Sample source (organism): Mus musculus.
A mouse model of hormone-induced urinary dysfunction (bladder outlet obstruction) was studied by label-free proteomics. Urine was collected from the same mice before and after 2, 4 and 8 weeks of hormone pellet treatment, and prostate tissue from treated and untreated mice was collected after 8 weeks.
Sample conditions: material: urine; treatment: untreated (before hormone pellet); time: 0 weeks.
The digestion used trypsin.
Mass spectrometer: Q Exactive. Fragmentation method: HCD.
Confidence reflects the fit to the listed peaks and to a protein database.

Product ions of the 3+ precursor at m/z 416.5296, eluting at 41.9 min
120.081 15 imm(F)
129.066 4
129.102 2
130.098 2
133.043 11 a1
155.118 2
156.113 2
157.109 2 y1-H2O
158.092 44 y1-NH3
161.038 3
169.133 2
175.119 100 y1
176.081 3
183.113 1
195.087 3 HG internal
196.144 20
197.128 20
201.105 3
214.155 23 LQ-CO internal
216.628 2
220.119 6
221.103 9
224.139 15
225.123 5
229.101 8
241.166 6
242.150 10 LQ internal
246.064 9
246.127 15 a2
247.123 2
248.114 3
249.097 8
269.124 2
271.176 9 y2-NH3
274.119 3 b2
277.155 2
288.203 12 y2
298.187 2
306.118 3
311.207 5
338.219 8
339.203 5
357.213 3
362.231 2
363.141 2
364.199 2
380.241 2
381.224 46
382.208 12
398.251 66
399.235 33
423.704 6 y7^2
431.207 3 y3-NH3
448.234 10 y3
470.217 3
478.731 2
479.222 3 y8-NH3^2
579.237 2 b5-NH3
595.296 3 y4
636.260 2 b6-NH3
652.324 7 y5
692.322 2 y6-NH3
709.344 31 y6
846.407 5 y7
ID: C(cam)LQHGGFC(cam)LR (confidence 99%)
Modifications: carbamidomethylation on C1 and carbamidomethylation on C8
Molecular formula: C52H82N18O14S2
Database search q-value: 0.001
Source protein: Beta-defensin 1 (Defb1, P56386)
Residues: 37-46
Precursor neutral mass: 1246.567 Da